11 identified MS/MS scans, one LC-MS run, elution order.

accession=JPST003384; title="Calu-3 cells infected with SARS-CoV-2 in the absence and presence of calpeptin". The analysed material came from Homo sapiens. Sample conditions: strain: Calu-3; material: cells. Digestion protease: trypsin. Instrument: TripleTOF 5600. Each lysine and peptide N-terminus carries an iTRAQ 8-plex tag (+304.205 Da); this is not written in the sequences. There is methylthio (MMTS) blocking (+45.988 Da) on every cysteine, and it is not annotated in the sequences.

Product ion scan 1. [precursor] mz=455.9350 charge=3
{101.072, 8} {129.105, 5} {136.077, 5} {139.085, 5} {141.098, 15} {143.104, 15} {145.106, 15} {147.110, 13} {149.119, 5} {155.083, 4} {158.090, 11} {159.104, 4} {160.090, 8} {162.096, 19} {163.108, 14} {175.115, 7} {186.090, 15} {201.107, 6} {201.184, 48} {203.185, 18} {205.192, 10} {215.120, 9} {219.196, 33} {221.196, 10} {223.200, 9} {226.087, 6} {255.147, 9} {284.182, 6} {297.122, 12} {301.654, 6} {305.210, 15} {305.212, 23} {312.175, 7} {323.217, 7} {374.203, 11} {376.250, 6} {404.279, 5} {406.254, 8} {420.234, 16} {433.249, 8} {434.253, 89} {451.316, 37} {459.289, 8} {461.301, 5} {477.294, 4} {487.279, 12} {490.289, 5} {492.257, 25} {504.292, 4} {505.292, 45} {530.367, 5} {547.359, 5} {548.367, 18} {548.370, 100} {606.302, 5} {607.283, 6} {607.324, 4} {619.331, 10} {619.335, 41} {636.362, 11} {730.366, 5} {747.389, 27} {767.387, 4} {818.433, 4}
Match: EANQAPK
Chance of being right: 99%
Formula: C45[13C]14H100N16[15N]2O18
Calculated monoisotopic mass: 1364.7873 Da
Share of listed intensity explained: 43%
Bonds covered: 6 of 6
From protein: Leucine-rich repeat-containing protein 59 (LRRC59, Q96AG4)
Ion assignments:
101.072,Imm-Q
305.212,whole tag
406.254,a1
434.253,b1
451.316,y1
477.294,a2
487.279,b2-H2O
505.292,b2
548.370,y2
619.335,b3
730.366,b4-NH3
747.389,b4
818.433,b5

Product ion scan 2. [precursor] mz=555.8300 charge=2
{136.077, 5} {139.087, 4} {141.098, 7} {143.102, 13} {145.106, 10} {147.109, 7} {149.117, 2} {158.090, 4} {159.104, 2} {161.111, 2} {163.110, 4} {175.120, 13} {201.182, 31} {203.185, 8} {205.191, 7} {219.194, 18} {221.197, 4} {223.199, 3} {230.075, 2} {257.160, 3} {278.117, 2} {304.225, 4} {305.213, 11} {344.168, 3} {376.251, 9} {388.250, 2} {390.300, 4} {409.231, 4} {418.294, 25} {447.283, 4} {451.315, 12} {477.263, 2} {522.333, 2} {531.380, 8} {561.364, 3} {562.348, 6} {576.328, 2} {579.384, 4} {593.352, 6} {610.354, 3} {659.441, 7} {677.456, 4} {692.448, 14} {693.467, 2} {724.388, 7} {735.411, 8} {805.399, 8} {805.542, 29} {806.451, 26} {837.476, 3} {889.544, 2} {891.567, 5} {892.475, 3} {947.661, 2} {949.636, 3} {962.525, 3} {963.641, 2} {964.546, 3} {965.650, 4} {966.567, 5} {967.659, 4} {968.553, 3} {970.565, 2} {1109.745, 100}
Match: AAYNLVR
Chance of being right: 90%
Formula: C43[13C]7H83N14[15N]O13
Calculated monoisotopic mass: 1109.6500 Da
Share of listed intensity explained: 14%
Bonds covered: 6 of 6
From protein: Coactosin-like protein (COTL1, Q14019)
Ion assignments:
136.077,Imm-Y
158.090,y1-NH3
175.120,y1
257.160,y2-NH3
305.213,whole tag
376.251,b1
447.283,b2
610.354,b3
724.388,b4
735.411,y6
837.476,b5

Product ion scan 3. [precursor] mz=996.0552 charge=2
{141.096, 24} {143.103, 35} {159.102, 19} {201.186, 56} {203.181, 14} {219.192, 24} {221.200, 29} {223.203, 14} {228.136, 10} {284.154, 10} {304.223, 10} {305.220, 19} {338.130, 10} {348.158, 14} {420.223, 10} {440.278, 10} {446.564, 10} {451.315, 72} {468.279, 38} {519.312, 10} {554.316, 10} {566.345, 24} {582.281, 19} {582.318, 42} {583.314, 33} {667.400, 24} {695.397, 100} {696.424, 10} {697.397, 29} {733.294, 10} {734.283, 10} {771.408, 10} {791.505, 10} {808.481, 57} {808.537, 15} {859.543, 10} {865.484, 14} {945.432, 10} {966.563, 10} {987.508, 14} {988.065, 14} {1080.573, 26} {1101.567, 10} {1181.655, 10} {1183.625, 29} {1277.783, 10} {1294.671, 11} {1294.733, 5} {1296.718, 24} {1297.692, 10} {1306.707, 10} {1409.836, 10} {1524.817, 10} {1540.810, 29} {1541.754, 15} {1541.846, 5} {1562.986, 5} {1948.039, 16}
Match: YNILGTNTIMDK
Chance of being right: 99%
Formula: C74[13C]14H147N21[15N]2O26S
Calculated monoisotopic mass: 1990.1019 Da
Share of listed intensity explained: 49%
Bonds covered: 9 of 11
From protein: Heterogeneous nuclear ribonucleoprotein U (HNRNPU, Q00839)
Ion assignments:
228.136,internal NI
440.278,a1
451.315,y1
468.279,b1
554.316,a2
566.345,y2
582.318,b2
583.314,y8-H2O++
667.400,a3
695.397,b3
697.397,y3
808.481,b4
966.563,b6
1181.655,b8
1183.625,y8
1294.733,b9
1296.718,y9
1540.810,b11

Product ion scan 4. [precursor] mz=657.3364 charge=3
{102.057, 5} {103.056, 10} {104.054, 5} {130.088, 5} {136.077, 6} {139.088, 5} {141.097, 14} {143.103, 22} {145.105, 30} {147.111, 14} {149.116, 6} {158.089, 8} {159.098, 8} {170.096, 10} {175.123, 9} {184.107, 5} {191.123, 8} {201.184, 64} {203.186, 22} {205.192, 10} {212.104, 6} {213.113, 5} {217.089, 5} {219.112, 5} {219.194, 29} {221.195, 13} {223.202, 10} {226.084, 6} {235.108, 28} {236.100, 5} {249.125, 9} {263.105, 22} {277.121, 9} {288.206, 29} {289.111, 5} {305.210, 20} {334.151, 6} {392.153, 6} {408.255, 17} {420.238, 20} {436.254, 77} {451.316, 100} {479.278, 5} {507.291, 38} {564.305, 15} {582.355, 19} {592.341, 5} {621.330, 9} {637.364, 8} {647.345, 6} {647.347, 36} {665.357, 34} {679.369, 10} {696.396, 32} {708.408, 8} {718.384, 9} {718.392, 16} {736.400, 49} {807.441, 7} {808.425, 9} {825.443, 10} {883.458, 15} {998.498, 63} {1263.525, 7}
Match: MAGTAFDFENMK
Chance of being right: 99%
Formula: C73[13C]14H136N20[15N]2O25S2
Calculated monoisotopic mass: 1968.9899 Da
Share of listed intensity explained: 52%
Bonds covered: 11 of 11
From protein: Rab GDP dissociation inhibitor alpha (GDI1, P31150)
Ion assignments:
104.054,Imm-M
219.112,internal AF
305.210,whole tag
408.255,a1
436.254,b1
451.316,y1
507.291,b2
564.305,b3
582.355,y2
637.364,a4
647.347,b4-H2O
665.357,b4
679.369,y3-NH3
696.396,y3
718.384,b5-H2O
736.400,b5
807.441,y4-H2O
808.425,y4-NH3
825.443,y4
883.458,b6
998.498,b7

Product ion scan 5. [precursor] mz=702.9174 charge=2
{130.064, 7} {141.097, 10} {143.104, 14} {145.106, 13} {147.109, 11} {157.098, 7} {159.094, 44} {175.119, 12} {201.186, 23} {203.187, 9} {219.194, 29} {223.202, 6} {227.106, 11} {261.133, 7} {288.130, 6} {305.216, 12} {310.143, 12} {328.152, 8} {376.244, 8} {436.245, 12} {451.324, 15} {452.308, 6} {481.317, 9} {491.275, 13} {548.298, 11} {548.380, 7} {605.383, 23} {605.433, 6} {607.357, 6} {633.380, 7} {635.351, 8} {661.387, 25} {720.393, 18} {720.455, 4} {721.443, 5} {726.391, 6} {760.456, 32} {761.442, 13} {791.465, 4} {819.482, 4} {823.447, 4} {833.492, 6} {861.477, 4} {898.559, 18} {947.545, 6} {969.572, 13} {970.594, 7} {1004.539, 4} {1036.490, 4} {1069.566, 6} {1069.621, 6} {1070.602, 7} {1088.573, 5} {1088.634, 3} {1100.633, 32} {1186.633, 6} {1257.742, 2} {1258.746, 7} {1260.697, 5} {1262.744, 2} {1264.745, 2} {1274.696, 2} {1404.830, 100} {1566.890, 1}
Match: MAGAIAQGLIR
Chance of being right: 90%
Formula: C54[13C]7H109N18[15N]O16S
Calculated monoisotopic mass: 1403.8226 Da
Share of listed intensity explained: 25%
Bonds covered: 7 of 10
From protein: Pyrroline-5-carboxylate reductase 3 (PYCR3, Q53H96)
Ion assignments:
175.119,y1
436.245,b1
607.357,a4
635.351,b4
819.482,b6
898.559,y9
947.545,b7
969.572,y10
1004.539,b8
1404.830,precursor

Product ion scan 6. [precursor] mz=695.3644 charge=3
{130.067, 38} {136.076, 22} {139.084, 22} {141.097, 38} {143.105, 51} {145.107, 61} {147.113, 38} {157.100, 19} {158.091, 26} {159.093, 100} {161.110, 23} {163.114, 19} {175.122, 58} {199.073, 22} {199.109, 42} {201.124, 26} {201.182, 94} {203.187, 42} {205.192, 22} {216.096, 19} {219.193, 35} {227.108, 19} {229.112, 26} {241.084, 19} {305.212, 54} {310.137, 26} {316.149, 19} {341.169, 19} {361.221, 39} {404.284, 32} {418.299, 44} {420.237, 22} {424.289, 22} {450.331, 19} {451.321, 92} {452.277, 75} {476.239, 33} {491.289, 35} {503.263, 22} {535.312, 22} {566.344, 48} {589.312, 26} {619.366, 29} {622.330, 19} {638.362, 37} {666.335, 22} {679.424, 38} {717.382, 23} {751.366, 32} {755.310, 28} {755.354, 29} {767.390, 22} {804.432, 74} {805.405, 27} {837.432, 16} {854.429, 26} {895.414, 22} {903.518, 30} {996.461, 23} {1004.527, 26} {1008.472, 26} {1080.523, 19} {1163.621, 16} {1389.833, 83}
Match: FWESPETVSQLDSVR
Chance of being right: 90%
Formula: C86[13C]7H142N23[15N]O30
Calculated monoisotopic mass: 2083.0529 Da
Share of listed intensity explained: 30%
Bonds covered: 10 of 14
From protein: SWI/SNF complex subunit SMARCC1 (SMARCC1, Q92922)
Ion assignments:
158.091,y1-NH3
159.093,Imm-W
175.122,y1
305.212,whole tag
316.149,internal LDS
361.221,y3
424.289,a1
452.277,b1
476.239,y4
638.362,b2
717.382,y6
767.390,b3
804.432,y7
854.429,b4
1004.527,y9
1080.523,b6

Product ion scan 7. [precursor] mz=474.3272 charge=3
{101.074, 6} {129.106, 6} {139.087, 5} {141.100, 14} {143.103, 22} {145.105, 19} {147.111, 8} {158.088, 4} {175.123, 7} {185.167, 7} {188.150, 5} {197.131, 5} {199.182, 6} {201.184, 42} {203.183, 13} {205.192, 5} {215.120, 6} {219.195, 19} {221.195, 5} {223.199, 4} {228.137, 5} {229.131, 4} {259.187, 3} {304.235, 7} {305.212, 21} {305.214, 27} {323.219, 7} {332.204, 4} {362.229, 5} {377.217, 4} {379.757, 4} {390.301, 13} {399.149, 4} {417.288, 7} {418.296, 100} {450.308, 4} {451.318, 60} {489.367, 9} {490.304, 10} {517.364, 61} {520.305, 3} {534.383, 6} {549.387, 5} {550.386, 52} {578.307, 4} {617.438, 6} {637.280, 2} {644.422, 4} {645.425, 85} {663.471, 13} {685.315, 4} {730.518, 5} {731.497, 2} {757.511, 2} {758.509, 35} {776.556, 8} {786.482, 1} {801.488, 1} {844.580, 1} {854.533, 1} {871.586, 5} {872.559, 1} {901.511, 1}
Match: LVQLLVK
Chance of being right: 99%
Formula: C53[13C]14H121N15[15N]2O15
Calculated monoisotopic mass: 1419.9638 Da
Share of listed intensity explained: 56%
Bonds covered: 6 of 6
From protein: Junction plakoglobin (JUP, P14923)
Ion assignments:
305.212,whole tag
390.301,a1
418.296,b1
451.318,y1
489.367,a2
517.364,b2
550.386,y2
645.425,b3
663.471,y3
758.509,b4
776.556,y4
871.586,b5

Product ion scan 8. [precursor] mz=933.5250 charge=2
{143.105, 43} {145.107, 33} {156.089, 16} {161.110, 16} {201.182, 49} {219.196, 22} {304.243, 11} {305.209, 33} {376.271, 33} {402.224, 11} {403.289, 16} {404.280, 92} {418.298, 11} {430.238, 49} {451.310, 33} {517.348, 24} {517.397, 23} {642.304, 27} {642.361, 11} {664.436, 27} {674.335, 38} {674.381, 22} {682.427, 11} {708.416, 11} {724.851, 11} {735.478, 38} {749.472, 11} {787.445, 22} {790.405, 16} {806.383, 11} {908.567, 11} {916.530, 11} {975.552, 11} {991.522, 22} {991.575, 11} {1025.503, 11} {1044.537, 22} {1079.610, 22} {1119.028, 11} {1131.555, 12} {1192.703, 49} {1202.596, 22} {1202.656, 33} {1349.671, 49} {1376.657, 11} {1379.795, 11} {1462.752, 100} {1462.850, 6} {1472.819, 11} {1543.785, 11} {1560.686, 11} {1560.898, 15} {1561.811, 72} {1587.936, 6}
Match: VLFASQEIPASPFR
Chance of being right: 99%
Formula: C80[13C]7H136N21[15N]O23
Calculated monoisotopic mass: 1865.0354 Da
Share of listed intensity explained: 36%
Bonds covered: 7 of 13
From protein: Filamin-B (FLNB, O75369)
Ion assignments:
305.209,whole tag
404.280,b1
664.436,b3
735.478,b4
787.445,y7
1044.537,y9
1079.610,b7
1192.703,b8
1202.596,y11
1349.671,y12
1462.752,y13

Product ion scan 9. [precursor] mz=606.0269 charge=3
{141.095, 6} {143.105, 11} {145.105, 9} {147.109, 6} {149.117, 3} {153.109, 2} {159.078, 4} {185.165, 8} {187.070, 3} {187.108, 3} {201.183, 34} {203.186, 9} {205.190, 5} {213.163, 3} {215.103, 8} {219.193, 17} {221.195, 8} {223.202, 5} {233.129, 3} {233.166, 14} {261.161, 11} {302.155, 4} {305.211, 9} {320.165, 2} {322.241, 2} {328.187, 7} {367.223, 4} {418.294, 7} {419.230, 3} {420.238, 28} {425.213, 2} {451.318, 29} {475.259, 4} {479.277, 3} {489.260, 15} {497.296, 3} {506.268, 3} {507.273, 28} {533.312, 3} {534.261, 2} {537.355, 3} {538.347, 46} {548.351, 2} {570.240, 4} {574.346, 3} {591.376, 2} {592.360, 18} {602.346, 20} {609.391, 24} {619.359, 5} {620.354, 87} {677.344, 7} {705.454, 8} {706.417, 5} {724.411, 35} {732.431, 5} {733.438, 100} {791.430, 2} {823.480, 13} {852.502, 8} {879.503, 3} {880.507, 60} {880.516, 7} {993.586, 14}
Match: DSLIFLVDASK
Chance of being right: 99%
Formula: C69[13C]14H138N18[15N]2O24
Calculated monoisotopic mass: 1815.0603 Da
Share of listed intensity explained: 70%
Bonds covered: 10 of 10
From protein: X-ray repair cross-complementing protein 6 (XRCC6, P12956)
Ion assignments:
159.078,internal AS
187.070,internal DA
187.108,internal VD-CO
215.103,internal VD
261.161,y2-NH3++
305.211,whole tag
328.187,internal LVD
420.238,b1
451.318,y1
479.277,a2
489.260,b2-H2O
507.273,b2
533.312,y7-H2O++
538.347,y2
591.376,y3-H2O
592.360,a3
602.346,b3-H2O
609.391,y3
620.354,b3
724.411,y4
733.438,b4
823.480,y5
880.507,b5
993.586,b6

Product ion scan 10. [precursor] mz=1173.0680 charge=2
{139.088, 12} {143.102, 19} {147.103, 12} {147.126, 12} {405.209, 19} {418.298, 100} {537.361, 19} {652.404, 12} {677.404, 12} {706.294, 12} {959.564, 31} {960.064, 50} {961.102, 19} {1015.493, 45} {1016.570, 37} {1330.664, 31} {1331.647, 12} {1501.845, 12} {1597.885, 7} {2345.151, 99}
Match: LFSASEFEDPLVGEDTER
Chance of being right: 90%
Formula: C96[13C]7H157N24[15N]O37
Calculated monoisotopic mass: 2344.1377 Da
Share of listed intensity explained: 59%
Bonds covered: 5 of 17
From protein: Squalene synthase (FDFT1, P37268)
Ion assignments:
405.209,y3
418.298,b1
537.361,a2
652.404,b3
706.294,y6
1015.493,y9
1330.664,b9
2345.151,precursor

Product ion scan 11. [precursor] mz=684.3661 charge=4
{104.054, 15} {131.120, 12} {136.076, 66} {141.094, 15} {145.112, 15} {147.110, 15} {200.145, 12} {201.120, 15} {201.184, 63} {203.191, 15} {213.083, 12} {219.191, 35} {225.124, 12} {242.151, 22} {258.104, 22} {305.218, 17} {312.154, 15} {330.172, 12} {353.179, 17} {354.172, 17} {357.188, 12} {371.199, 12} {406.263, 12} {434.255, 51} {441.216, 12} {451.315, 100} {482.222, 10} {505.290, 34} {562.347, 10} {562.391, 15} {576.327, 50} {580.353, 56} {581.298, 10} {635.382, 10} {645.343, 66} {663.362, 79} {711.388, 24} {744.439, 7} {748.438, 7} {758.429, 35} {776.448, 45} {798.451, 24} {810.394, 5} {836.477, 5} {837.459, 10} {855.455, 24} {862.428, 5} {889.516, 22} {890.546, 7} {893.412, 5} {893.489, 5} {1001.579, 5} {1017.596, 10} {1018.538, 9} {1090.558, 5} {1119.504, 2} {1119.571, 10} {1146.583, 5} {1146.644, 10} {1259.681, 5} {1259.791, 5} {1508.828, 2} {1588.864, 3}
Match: EAASILQELQVETYGSMEK
Chance of being right: 99%
Formula: C105[13C]14H196N28[15N]2O40S
Calculated monoisotopic mass: 2733.4356 Da
Share of listed intensity explained: 60%
Bonds covered: 14 of 18
From protein: 26S proteasome non-ATPase regulatory subunit 12 (PSMD12, O00232)
Ion assignments:
104.054,Imm-M
136.076,Imm-Y
242.151,internal LQ
406.263,a1
434.255,b1
451.315,y1
505.290,b2
562.347,y2-H2O
576.327,b3
580.353,y2
645.343,b4-H2O
663.362,b4
711.388,y3
758.429,b5-H2O
776.448,b5
837.459,y5-H2O
855.455,y5
889.516,b6
1017.596,b7
1018.538,y6
1119.571,y7
1146.644,b8